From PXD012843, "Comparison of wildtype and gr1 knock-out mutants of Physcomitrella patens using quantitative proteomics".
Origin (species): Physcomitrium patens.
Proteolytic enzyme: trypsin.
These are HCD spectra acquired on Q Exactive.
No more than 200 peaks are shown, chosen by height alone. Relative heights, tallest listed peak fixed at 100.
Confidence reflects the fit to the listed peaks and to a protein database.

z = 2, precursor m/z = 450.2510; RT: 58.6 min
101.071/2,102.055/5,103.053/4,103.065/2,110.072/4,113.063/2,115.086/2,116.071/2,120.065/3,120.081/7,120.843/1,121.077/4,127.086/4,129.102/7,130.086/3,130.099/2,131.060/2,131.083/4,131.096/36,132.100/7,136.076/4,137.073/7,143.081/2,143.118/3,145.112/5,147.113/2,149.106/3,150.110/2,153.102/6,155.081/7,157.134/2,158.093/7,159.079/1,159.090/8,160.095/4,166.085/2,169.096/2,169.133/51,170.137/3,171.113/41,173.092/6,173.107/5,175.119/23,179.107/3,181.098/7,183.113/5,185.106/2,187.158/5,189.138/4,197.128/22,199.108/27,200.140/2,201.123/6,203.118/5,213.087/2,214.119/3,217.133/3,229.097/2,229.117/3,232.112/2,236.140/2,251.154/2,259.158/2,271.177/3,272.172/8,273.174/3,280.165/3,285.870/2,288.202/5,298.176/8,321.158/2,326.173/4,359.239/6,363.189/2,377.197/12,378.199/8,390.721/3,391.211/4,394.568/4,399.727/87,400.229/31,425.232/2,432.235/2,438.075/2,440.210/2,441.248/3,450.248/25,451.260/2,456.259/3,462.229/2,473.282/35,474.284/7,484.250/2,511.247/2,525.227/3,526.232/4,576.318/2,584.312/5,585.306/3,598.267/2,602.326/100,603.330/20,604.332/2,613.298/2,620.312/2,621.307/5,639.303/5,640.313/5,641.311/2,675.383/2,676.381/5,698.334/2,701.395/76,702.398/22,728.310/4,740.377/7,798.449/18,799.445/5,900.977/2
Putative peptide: TPVENALR - high, 99%
Modifications: none | Chemical formula: C38H66N12O13 | Monoisotopic mass: 898.4872 Da | Matched intensity: 67% | Cleavages seen: 7 of 7 | Observed mass: 898.487 Da
Peaks accounted for: 602.326 [y5]; 399.727 [y7^2+]; 701.395 [y6]; 169.133 [int(PV-CO)]; 171.113 [a2]; 473.282 [y4]; 400.229 [y7^2+ isotope]; 199.108 [b2]; 450.248 [parent^2+]; 175.119 [y1]; 197.128 [int(PV)]; 702.398 [y6 isotope]; 603.330 [y5 isotope]; 798.449 [y7]; 298.176 [b3]; 181.098 [b2-H2O]; 158.093 [y1-NH3]; 474.284 [y4 isotope]; 201.123 [int(VE-CO)]; 359.239 [y3]; 584.312 [y5-H2O]; 102.055 [immonium E]; 799.445 [y7 isotope]; 288.202 [y2]; 326.173 [int(PVE)]; 391.211 [y7-NH3^2+]; 456.259 [y4-NH3]; 441.248 [parent-H2O^2+]; 390.721 [y7-H2O^2+]; 229.117 [int(VE)]; 280.165 [b3-H2O]; 271.177 [y2-NH3]; 170.137 [int(PV-CO) isotope]; 604.332 [y5 2nd isotope]